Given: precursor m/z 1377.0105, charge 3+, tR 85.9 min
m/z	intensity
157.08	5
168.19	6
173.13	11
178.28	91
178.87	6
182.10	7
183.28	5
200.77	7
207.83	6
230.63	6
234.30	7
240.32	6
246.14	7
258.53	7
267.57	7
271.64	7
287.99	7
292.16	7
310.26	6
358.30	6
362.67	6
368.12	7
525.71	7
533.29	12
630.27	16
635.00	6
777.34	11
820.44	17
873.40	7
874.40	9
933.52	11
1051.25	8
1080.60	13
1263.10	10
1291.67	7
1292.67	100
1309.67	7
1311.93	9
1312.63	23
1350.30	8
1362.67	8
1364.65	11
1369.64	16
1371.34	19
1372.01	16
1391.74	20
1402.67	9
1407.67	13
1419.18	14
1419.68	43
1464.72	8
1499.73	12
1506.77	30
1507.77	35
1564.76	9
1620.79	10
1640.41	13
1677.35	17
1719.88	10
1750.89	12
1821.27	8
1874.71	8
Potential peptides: {"TVEDNAFLLQAISGVDKM(+15.99)DSTSANVDVPDFLSSLTGDIK": "90%"}
PTMs: oxidation on M18; Molecular formula: C178H286N44O66S; Calculated monoisotopic mass: 4128.0097 Da; Precursor mass error: +0.0 ppm; Intensity explained: 48%; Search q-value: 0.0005
Fragment annotation: 173.13 -> a2, 533.29 -> y5, 630.27 -> b6, 777.34 -> b7, 820.44 -> y8, 873.40 -> b8-NH3, 933.52 -> y9, 1080.60 -> y10, 1292.67 -> y12, 1369.64 -> b26²⁺, 1371.34 -> p-NH3³⁺, 1391.74 -> y13, 1407.67 -> y27²⁺, 1419.18 -> b27²⁺, 1419.68 -> b27²⁺ isotope, 1499.73 -> y29²⁺, 1506.77 -> y14, 1507.77 -> y14 isotope, 1719.88 -> y16

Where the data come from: Sample source (organism): Bacillus subtilis subsp. subtilis str. 168. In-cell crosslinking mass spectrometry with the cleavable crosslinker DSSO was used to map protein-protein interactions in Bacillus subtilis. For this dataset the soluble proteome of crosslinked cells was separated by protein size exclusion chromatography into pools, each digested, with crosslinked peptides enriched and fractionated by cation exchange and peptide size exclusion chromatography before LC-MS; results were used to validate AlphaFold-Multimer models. Conditions of this sample: strain: 168; material: cells, soluble proteome; treatment: in-cell crosslinking with DSSO; extract: crosslinked peptides enriched by cation exchange and size exclusion chromatography. Enzyme: trypsin. The measurements were made on Orbitrap Fusion Lumos.